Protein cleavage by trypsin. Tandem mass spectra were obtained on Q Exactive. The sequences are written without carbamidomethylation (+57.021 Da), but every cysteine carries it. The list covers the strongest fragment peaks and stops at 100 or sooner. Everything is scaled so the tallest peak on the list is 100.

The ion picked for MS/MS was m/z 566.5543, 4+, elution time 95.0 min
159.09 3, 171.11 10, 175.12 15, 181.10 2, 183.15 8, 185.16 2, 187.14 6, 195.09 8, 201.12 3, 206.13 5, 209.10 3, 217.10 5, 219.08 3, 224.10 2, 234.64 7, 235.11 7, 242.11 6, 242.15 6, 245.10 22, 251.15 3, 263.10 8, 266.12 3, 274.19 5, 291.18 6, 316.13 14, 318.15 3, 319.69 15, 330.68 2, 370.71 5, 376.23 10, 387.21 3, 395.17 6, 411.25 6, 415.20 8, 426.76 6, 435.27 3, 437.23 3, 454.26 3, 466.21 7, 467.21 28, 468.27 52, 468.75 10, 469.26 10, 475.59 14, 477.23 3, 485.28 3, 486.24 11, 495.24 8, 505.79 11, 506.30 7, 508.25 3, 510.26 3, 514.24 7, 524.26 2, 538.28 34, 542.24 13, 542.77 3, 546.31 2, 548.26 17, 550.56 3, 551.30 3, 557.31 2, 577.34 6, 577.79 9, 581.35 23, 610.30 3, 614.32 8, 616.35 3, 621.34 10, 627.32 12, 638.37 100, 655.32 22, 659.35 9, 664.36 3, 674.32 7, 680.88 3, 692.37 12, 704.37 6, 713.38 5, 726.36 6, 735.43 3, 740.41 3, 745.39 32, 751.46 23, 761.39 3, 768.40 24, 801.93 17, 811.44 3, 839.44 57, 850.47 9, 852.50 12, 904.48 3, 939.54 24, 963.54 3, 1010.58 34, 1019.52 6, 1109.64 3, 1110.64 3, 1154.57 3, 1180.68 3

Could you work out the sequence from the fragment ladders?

The uncharged mass of the precursor at m/z 566.5543 (4+) is 2262.188 Da.

We read the y series from the C-terminus, starting from water plus a proton (19.018):
y1 175.12: +156.10 = R
y2 274.19: +99.07 = V
y3 411.25: +137.06 = H
y4 468.27: +57.02 = G
y5 581.35: +113.08 = L/I
y6 638.37: +57.02 = G
y7 751.46: +113.09 = L/I
y8 852.50: +101.04 = T
y9 939.54: +87.04 = S
y10 1010.58: +71.04 = A
y11 1109.64: +99.06 = V
y12 1180.68: +71.04 = A
Between the last y ion and the whole peptide (MH+): 1082.52 = an unresolved gap

Reading the b ions from the N-terminus, with a proton (1.007) as the start:
b2 263.10: +262.09 = tentatively D + F, or M + M, order unknown
b? 542.24: +279.14 = an unresolved gap
b? 655.32: +113.08 = L/I
b? 768.40: +113.08 = L/I
b? 839.44: +71.04 = A
b? 1154.57: +315.13 = tentatively E + W, order unknown

The complement of y 1180.68 lies 244.08 from b 839.44: tentatively D + E, or M(+15.99) + P, order unknown

These singly charged ions give only part of the sequence: <262.09><279.14>LLA<244.08>AVASTLGLGHVR. Mass does not tell L from I, so L stands for either.

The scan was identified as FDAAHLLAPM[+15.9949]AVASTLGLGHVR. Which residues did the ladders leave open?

- FD: calculated 262.095, observed 262.09
- AAH: calculated 279.133, observed 279.14
- PM[+15.9949]: calculated 244.088, observed 244.08
The peptide's calculated mass is 2262.194 Da.

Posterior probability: 99%
Peak labels: int. AV (171.11), y1 (175.12), int. GH (195.09), y3++ (206.13), int. AH (209.10), int. M[+15.9949]A (219.08), y4++ (234.64), a2 (235.11), int. AVA (242.15), b2-H2O (245.10), int. HL (251.15), b2 (263.10), y2 (274.19), y5++ (291.18), b3-H2O (316.13), int. M[+15.9949]AV (318.15), y6++ (319.69), y7++ (376.23), int. DAAH (395.17), y3 (411.25), int. PM[+15.9949]AV (415.20), y8++ (426.76), int. AHLL (435.27), y4 (468.27), b9++ (468.75), y14+++ (475.59), int. PM[+15.9949]AVA (486.24), y10++ (505.79), a5 (514.24), b5 (542.24), parent-CH4SO++++ (550.56), b11++ (577.79), y5 (581.35), y6-NH3 (621.34), b12++ (627.32), y6 (638.37), b6 (655.32), y13++ (664.36), y14-NH3++ (704.37), a7 (740.41), y7 (751.46), b7 (768.40), a8 (811.44), b8 (839.44), y8 (852.50), y9 (939.54), y10 (1010.58), b10-CH4SO (1019.52), y11 (1109.64), y11 iso1 (1110.64), b11 (1154.57), y12 (1180.68)